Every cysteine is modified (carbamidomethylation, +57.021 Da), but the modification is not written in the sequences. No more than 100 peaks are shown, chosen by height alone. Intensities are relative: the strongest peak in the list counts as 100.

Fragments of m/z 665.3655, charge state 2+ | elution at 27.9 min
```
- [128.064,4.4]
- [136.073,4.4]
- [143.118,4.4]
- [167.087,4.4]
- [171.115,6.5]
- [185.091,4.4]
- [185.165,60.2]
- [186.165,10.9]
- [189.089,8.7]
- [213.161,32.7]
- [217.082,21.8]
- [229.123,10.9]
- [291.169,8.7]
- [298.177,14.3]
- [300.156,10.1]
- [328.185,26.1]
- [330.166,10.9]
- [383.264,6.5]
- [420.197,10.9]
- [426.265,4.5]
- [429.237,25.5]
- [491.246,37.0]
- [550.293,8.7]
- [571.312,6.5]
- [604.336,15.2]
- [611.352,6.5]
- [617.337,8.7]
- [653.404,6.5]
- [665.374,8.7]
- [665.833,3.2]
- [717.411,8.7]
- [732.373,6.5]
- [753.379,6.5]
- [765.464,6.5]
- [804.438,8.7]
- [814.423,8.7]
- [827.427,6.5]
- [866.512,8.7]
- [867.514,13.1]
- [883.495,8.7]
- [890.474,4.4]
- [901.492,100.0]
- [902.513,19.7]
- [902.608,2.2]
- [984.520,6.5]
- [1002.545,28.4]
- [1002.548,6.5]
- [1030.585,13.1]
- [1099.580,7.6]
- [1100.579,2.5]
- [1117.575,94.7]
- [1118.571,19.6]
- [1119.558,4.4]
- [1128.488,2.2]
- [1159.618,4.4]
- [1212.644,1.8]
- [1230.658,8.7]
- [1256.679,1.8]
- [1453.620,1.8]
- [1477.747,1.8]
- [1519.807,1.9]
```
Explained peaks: 291.169 [y3+ +GSK]; 491.246 [y5+ +AE]; 604.336 [y6+ +L]; 717.411 [y7+ +L]; 804.438 [y8+ +S]; 901.492 [y9+ +P]; 1002.545 [y10+ +T]; 1117.575 [y11+ +D]; 1230.658 [y12+ +L]; 213.161 [b2+ +VL]; 328.185 [b3+ +D]; 429.237 [b4+ +T]; 883.495 [y9-H2O+]; 984.520 [y10-H2O+]; 1099.580 [y11-H2O+]; 550.293 [y11-H2O++]; 1212.644 [y12-H2O+]; 185.165 [a2+]; 185.091 [int. PS]; 189.089 [int. DT-CO]; 217.082 [int. DT]; 298.177 [int. PSL]; 330.166 [int. LDT]; 1100.579 [y11-H2O+ isotope]; 1118.571 [y11+ isotope]
What it could be:
1) VLDTPSLLAEGSK - 99%
Chemical formula: C58H100N14O21
Calculated mass: 1328.7187 Da
Explained intensity: 70%
Bonds covered: 9 of 12
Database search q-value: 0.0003
Source protein: Ras-related protein RABC1-like (LOC101488438, A0A1S2YCS1)
Location: 174-186
Species: Cicer arietinum

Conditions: Organism: Cicer arietinum. Cleaved with trypsin. These spectra were measured on TripleTOF 6600.